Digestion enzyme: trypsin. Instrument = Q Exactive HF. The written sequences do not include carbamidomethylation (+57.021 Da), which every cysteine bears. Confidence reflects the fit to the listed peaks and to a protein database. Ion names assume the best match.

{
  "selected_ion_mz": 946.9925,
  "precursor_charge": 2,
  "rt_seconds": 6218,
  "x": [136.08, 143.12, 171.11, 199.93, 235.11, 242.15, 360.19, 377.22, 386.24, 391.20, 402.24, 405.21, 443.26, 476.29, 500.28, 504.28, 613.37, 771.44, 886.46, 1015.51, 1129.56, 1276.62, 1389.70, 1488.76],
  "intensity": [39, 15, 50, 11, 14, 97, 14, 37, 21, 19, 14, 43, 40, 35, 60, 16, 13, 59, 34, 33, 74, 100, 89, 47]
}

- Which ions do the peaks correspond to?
  Imm-Y (136.08) | a(2) (143.12) | b(2) (171.11) | AY internal (235.11) | b(3) (242.15) | y(9)-H2O²⁺ (377.22) | y(4) (386.24) | b(4) (405.21) | y(5) (443.26) | a(5) (476.29) | y(6) (500.28) | b(5) (504.28) | y(7) (613.37) | y(9) (771.44) | y(10) (886.46) | y(11) (1015.51) | y(12) (1129.56) | y(13) (1276.62) | y(14) (1389.70) | y(15) (1488.76)

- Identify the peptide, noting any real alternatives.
  GLAYVLFNEDGTLGGPAAK
Estimated probability: 99%

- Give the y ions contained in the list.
  y4, y5, y6, y7, y9, y10, y11, y12, y13, y14 and y15.